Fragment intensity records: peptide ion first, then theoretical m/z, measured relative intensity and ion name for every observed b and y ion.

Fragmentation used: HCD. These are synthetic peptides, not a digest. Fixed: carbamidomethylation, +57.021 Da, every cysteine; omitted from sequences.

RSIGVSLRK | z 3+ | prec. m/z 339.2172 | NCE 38
<147.113, 15> = y1
<244.140, 38> = b2
<252.169, 5> = y4^2
<303.214, 9> = y2
<357.224, 36> = b3
<414.246, 100> = b4
<416.298, 14> = y3
<503.330, 62> = y4
<513.314, 6> = b5
<600.346, 1> = b6
<602.398, 3> = y5
<659.420, 7> = y6

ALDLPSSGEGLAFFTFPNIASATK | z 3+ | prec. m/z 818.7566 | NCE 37
<147.113, 9> = y1
<185.128, 36> = b2
<248.160, 8> = y2
<300.155, 100> = b3
<319.198, 4> = y3
<401.227, 15> = y8^2
<406.230, 22> = y4
<413.239, 3> = b4
<474.761, 4> = y9^2
<477.267, 22> = y5
<590.351, 11> = y6
<704.394, 11> = y7
<801.446, 89> = y8
<870.420, 3> = b9
<927.442, 11> = b10
<929.473, 2> = y18^2
<948.515, 21> = y9
<1040.526, 8> = b11
<1049.563, 21> = y10
<1111.563, 9> = b12
<1196.631, 7> = y11
<1258.631, 3> = b13
<1343.699, 3> = y12
<1414.737, 3> = y13

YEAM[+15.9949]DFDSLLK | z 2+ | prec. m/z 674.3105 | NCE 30
<147.113, 23> = y1
<260.197, 20> = y2
<293.113, 87> = b2
<364.150, 18> = b3
<460.313, 19> = y4
<492.739, 10> = y8^2
<528.258, 24> = y9^2
<575.340, 16> = y5
<592.779, 4> = y10^2
<722.408, 18> = y6
<837.435, 48> = y7
<984.471, 33> = y8
<1055.508, 100> = y9
<1184.550, 19> = y10

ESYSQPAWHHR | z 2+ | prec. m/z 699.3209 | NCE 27
<175.119, 12> = y1
<217.082, 2> = b2
<312.178, 12> = y2
<380.145, 5> = b3
<402.207, 13> = y6^2
<449.237, 19> = y3
<467.177, 2> = b4
<509.752, 9> = y8^2
<591.284, 8> = y9^2
<595.236, 5> = b5
<634.800, 8> = y10^2
<635.316, 12> = y4
<706.353, 5> = y5
<803.406, 100> = y6
<931.465, 9> = y7
<949.405, 2> = b8
<1018.497, 16> = y8
<1086.464, 2> = b9
<1181.560, 1> = y9
<1223.523, 2> = b10

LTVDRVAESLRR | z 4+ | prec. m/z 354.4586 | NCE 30
<175.119, 12> = y1
<215.139, 2> = b2
<266.172, 16> = y4^2
<329.533, 15> = y8^3
<330.693, 2> = y5^2
<366.212, 3> = y6^2
<367.876, 6> = y9^3
<400.898, 40> = y10^3
<415.746, 5> = y7^2
<429.234, 2> = b4
<434.581, 100> = y11^3
<542.803, 23> = b10^2
<551.310, 3> = y9^2
<660.379, 2> = y5

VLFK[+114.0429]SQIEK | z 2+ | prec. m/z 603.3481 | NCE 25
<147.113, 9> = y1
<213.160, 37> = b2
<276.155, 8> = y2
<360.228, 5> = b3
<389.239, 6> = y3
<423.738, 2> = y6^2
<497.272, 100> = y7^2
<517.298, 5> = y4
<553.814, 37> = y8^2
<602.366, 11> = b4
<604.330, 36> = y5
<689.398, 2> = b5
<817.457, 3> = b6
<846.468, 31> = y6
<930.541, 7> = b7
<993.536, 83> = y7
<1059.583, 8> = b8
<1106.620, 6> = y8

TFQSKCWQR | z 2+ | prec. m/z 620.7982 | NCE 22
<175.119, 21> = y1
<249.123, 21> = b2
<303.178, 8> = y2
<377.182, 17> = b3
<464.214, 16> = b4
<489.257, 9> = y3
<496.740, 100> = y7^2
<570.274, 28> = y8^2
<592.309, 14> = b5
<649.287, 54> = y4
<752.340, 8> = b6
<777.382, 25> = y5
<864.414, 70> = y6
<992.473, 52> = y7
<1066.477, 10> = b8

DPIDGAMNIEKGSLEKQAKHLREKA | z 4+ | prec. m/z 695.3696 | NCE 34
<213.087, 81> = b2
<218.150, 15> = y2
<326.171, 30> = b3
<377.222, 6> = y6^2
<441.198, 16> = b4
<441.269, 3> = y7^2
<503.294, 9> = y4
<532.306, 8> = y14^3
<575.004, 6> = y15^3
<604.865, 15> = y10^2
<616.378, 15> = y5
<618.018, 5> = y16^3
<693.727, 7> = y18^3
<737.407, 22> = y19^3
<753.437, 43> = y6
<761.086, 11> = y20^3
<780.094, 35> = y21^3
<797.955, 46> = y14^2
<818.436, 100> = y22^3
<856.130, 14> = y23^3
<862.002, 31> = y15^2
<881.532, 13> = y7
<926.524, 38> = y16^2
<952.569, 12> = y8
<983.066, 10> = y17^2
<1040.087, 15> = y18^2
<1080.627, 9> = y9
<1105.607, 7> = y19^2

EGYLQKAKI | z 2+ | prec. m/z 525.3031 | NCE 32
<132.102, 41> = y1
<187.071, 42> = b2
<260.197, 71> = y2
<331.234, 43> = y3
<350.135, 73> = b3
<350.739, 20> = y6^2
<432.271, 31> = y7^2
<459.329, 93> = y4
<459.756, 75> = b8^2
<460.782, 39> = y8^2
<463.219, 11> = b4
<587.388, 93> = y5
<591.277, 9> = b5
<700.472, 100> = y6
<719.372, 6> = b6
<790.409, 35> = b7
<863.535, 20> = y7
<918.504, 29> = b8
<920.556, 17> = y8

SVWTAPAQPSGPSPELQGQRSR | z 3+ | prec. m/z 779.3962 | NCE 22
<187.108, 2> = b2
<373.187, 3> = b3
<474.235, 4> = b4
<545.272, 5> = b5
<748.384, 17> = y14^2
<812.414, 2> = y15^2
<847.932, 2> = y16^2
<896.458, 100> = y17^2
<931.977, 15> = y18^2
<982.501, 17> = y19^2
<1075.541, 8> = y20^2

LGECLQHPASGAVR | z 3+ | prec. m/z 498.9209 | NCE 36
<171.113, 8> = b2
<175.119, 8> = y1
<300.155, 2> = b3
<329.188, 5> = y7^2
<397.717, 7> = y8^2
<402.246, 3> = y4
<460.186, 5> = b4
<489.278, 10> = y5
<518.288, 2> = y10^2
<560.315, 11> = y6
<598.304, 5> = y11^2
<657.368, 100> = y7
<662.825, 1> = y12^2
<691.336, 8> = y13^2
<794.427, 27> = y8
<922.485, 10> = y9
<1035.569, 3> = y10